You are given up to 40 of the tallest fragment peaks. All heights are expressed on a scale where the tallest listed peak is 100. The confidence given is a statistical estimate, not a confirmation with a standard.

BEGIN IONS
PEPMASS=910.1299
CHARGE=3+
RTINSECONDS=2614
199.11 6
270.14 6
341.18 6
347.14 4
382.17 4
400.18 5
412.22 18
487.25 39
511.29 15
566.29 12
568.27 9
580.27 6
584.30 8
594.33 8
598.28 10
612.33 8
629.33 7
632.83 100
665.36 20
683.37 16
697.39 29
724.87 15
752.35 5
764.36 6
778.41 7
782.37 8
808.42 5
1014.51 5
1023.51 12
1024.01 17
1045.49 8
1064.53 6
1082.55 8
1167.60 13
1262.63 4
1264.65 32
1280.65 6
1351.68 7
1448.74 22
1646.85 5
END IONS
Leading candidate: PATAAVTAPGTGSPTPSPPSSAQPLPNEK
Posterior probability: 0.90
Could also be: none found
Mods: none
Elemental formula: C118H190N32O42
Calculated monoisotopic mass: 2727.3715 Da
Precursor mass error: -1.3 ppm
Precursor neutral mass: 2727.368 Da
Order not fixed by the main ion series: P1-T3, P9-S13, P14-T15, P19-Q23, P24-L25, P26-K29
Annotated peaks:
199.11 internal-PT
270.14 b3
341.18 b4
400.18 internal-PGTGS
412.22 b5
487.25 y4
511.29 b6
568.27 internal-PPSSAQ
584.30 y11²⁺
594.33 b7-H2O
612.33 b7
632.83 y12²⁺
665.36 b8-H2O
683.37 b8
697.39 y6
724.87 y14²⁺
808.42 y7-NH3
1014.51 y21-H2O²⁺
1023.51 y21²⁺
1024.01 y21²⁺ isotope
1064.53 b13-H2O
1082.55 b13
1167.60 y11
1262.63 b15-H2O
1264.65 y12
1280.65 b15
1351.68 y13
1448.74 y14
1646.85 y16

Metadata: The sample derives from Paracoccus denitrificans SD1. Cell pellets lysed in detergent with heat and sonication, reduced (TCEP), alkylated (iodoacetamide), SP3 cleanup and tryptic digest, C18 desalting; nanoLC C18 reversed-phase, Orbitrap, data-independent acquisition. The sample: material: cells. Protease for the digest: trypsin. Run on Orbitrap Exploris 480, fragmented with HCD.